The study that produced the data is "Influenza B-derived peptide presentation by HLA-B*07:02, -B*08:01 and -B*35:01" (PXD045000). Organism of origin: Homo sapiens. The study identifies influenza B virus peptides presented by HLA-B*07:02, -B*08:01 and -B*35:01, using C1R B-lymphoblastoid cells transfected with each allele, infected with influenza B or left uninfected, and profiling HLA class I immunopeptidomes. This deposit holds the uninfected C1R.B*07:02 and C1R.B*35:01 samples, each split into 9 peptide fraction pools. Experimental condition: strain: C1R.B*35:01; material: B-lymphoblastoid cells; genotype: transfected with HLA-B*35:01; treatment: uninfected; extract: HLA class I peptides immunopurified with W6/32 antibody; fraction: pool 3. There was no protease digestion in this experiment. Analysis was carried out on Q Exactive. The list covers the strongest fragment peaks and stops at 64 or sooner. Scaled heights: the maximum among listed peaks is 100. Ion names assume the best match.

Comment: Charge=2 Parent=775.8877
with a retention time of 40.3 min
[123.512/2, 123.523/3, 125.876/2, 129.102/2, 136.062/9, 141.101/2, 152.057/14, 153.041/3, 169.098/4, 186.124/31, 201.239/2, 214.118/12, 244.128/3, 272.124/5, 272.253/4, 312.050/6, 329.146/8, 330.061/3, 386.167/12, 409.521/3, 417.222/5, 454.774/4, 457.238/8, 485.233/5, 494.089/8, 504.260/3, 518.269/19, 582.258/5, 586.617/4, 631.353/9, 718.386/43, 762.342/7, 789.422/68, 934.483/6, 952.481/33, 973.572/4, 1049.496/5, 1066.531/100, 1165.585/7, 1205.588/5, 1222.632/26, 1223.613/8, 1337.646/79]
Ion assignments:
417.22  y(3)
518.27  y(4)
631.35  y(5)
718.39  y(6)
789.42  y(7)
952.48  y(8)
1066.53  y(9)
1337.65  y(12)
214.12  b(2)
329.15  b(3)
386.17  b(4)
485.23  b(5)
762.34  b(7)
934.48  y(8)-H2O
1049.50  y(9)-NH3
1205.59  y(11)-NH3
582.26  b(6)-NH3
186.12  a(2)
457.24  a(5)
272.12  int. VDG
Likeliest peptide: NVDGVNYASITRNQ
How sure: 0.99
Formula: C64H103N21O24
Source protein: Cathepsin Z (CTSZ, Q9UBR2)
Position in protein: 70-83
Stretches of unproven order: N1-V2, R12-Q14